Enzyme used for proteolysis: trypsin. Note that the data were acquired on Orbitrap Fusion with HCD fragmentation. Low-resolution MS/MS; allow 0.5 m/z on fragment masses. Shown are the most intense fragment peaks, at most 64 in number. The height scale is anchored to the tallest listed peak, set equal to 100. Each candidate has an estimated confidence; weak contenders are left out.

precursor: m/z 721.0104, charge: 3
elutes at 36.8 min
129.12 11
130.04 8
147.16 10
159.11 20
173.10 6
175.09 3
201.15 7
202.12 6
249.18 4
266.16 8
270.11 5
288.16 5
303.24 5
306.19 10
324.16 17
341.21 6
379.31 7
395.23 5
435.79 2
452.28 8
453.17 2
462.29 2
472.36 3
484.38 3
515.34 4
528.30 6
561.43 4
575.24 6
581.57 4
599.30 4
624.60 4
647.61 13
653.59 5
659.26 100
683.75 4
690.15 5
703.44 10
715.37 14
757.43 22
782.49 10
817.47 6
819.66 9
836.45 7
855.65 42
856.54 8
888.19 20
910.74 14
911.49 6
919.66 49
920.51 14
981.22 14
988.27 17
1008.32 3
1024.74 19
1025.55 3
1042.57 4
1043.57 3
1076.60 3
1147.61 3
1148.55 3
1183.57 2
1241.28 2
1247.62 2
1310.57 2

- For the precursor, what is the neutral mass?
  2160.009 Da, obtained as 3 × (m/z − 1.00728).

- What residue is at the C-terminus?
  K, that is, lysine.

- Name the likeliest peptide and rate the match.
  SVHQFLAMCDRDETPQGVK [confident]

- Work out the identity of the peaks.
  129.12 y1-H2O
147.16 y1
159.11 a2
303.24 y3
306.19 b3-H2O
324.16 b3
452.28 b4
453.17 b4 isotope
515.34 y9++
528.30 y5
599.30 b5
624.60 y11++
659.26 y17+++
690.15 y12++
715.37 prec-H2O+++
817.47 b14++
855.65 y15++
910.74 y16-H2O++
919.66 y16++
988.27 y17++
1008.32 b18++
1247.62 y11

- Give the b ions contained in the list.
  b3, b4, b5, b14 and b18.

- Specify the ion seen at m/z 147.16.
  mz=147.16; ion=y1; description=the last residue (K), charge 1+

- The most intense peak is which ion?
  m/z: 659.26 | Ion: y17+++ | Description: the last 17 residues (HQFLAMCDRDETPQGVK), charge 3+